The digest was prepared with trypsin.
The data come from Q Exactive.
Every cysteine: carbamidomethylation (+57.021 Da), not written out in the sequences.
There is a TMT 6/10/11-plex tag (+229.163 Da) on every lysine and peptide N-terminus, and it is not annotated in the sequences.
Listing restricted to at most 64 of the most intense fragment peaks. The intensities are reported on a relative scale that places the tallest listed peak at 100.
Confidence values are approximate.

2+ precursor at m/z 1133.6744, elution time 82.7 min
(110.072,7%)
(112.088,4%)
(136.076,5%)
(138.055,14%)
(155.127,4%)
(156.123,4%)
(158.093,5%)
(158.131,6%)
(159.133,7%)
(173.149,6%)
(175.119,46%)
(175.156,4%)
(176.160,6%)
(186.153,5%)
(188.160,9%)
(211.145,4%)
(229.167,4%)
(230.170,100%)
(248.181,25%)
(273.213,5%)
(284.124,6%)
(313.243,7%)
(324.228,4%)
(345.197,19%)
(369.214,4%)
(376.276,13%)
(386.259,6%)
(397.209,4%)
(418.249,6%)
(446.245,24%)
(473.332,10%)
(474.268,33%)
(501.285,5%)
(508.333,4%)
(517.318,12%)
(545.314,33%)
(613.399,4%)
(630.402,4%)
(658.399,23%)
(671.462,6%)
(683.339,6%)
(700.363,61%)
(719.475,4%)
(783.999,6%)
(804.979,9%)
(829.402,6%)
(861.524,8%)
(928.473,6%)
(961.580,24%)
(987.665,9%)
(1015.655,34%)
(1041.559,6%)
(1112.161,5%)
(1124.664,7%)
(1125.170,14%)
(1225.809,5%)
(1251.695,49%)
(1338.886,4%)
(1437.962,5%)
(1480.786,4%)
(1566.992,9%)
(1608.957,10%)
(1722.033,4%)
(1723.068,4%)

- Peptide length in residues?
  Peptide length = 16 residues.

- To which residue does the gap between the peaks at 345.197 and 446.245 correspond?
  Measured gap 101.048 versus residue mass 101.048: a match to threonine (T).

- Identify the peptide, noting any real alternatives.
  1. DTVIKPLLVEPEGIER: secure, 99%

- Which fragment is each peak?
  230.170 [whole tag]; 700.363 [y6]; 1251.695 [y11]; 175.119 [y1]; 1015.655 [b5]; 474.268 [y4]; 545.314 [b3]; 961.580 [y15^2]; 446.245 [b2]; 658.399 [b4]; 345.197 [b1]; 1125.170 [p-NH3^2]; 517.318 [a3]; 1608.957 [y12]; 804.979 [y12^2]; 1566.992 [b10]; 987.665 [a5]; 861.524 [y13^2]; 1124.664 [p-H2O^2]; 671.462 [internal TVIK]; 783.999 [b10^2]; 418.249 [a2]; 284.124 [internal PEG]; 1041.559 [y9]; 683.339 [y6-NH3]; 829.402 [y7]; 928.473 [y8]; 158.093 [y1-NH3]; 211.145 [internal PL]; 719.475 [b9^2]; 397.209 [internal PEGI]; 1338.886 [b8]; 324.228 [internal PLL]; 1722.033 [y13]; 112.088 [R-NH3 immonium]; 630.402 [a4]